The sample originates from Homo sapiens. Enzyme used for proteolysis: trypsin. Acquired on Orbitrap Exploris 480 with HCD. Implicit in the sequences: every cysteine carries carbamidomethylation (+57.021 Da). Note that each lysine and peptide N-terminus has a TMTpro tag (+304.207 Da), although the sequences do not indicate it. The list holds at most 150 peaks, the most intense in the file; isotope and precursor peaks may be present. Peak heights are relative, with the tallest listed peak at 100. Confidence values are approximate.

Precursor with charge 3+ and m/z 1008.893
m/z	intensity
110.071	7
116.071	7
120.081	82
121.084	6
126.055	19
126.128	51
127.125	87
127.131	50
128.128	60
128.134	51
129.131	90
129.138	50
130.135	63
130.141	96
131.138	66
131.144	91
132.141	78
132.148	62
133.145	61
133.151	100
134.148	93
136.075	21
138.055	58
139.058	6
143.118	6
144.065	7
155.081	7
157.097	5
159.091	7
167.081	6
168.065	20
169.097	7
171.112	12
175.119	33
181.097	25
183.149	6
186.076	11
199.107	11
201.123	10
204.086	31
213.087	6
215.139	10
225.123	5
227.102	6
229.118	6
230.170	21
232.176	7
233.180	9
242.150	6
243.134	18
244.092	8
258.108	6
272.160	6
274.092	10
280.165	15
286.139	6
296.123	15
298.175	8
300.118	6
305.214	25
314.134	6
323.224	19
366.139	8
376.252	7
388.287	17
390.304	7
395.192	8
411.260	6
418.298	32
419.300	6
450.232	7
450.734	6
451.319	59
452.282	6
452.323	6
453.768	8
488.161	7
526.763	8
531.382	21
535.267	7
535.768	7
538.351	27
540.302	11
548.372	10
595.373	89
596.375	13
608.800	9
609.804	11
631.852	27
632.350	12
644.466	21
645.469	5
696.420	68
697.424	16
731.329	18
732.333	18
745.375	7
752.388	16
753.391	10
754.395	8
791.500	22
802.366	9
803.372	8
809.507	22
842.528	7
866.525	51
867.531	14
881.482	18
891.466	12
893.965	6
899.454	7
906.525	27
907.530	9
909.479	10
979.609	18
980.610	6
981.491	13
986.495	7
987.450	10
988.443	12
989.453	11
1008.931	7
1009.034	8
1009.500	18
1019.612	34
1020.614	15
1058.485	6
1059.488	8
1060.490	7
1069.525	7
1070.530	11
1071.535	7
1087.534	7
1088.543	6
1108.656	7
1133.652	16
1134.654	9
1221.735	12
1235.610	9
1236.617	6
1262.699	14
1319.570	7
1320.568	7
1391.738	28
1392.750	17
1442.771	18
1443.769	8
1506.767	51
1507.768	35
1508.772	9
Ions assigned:
| m/z | ion |
|---|---|
| 133.15 | reporter |
| 130.14 | reporter |
| 134.15 | reporter |
| 131.14 | reporter |
| 129.13 | reporter |
| 595.37 | y3 |
| 127.13 | reporter |
| 132.14 | reporter |
| 696.42 | y4 |
| 131.14 | reporter |
| 130.14 | reporter |
| 132.15 | reporter |
| 133.15 | reporter |
| 128.13 | reporter |
| 451.32 | y1 |
| 126.13 | reporter |
| 866.53 | y6 |
| 128.13 | reporter |
| 1506.77 | b10 |
| 129.14 | reporter |
| 127.13 | reporter |
| 1507.77 | b10 13C |
| 1019.61 | b6 |
| 418.30 | b1 |
| 1391.74 | b9 |
| 906.53 | b5 |
| 538.35 | y2 |
| 305.21 | cleaved tag |
| 791.50 | b4 |
| 809.51 | y5 |
| 531.38 | b2 |
| 644.47 | b3 |
| 979.61 | y7 |
| 1442.77 | b10-64 |
| 1392.75 | b9 13C |
| 1133.65 | b7 |
| 697.42 | y4 13C |
| 280.17 | int(PTV-18) |
| 296.12 | int(DPT-18) |
| 1020.61 | b6 13C |
| 867.53 | y6 13C |
| 1262.70 | b8 |
| 596.38 | y3 13C |
| 1221.74 | y9 |
| 540.30 | int(PTVLE) |
| 1134.65 | b7 13C |
| 907.53 | b5 13C |
| 1508.77 | b10 13C2 |
| 1443.77 | b10-64 13C |
| 298.18 | int(PTV) |
| 1108.66 | y8 |
| 390.30 | a1 |
| 488.16 | int(NEED) |
| 842.53 | b5-64 |
| 411.26 | int(PTVL) |
| 272.16 | int(GIT) |
| 452.32 | y1 13C |
| 314.13 | int(DPT) |
| 419.30 | b1 13C |
| 980.61 | y7 13C |
| 645.47 | b3 13C |
Peptide call: ILLM(ox)DLNEEDPTVLELGITGSK (confidence 99%)
Modifications: oxidation on M4; Explained intensity: 67%; Bonds covered: 19 of 21; Protein: Serum paraoxonase/arylesterase 1 (PON1, P27169); Taxon: Homo sapiens; Neutral mass: 3023.657 Da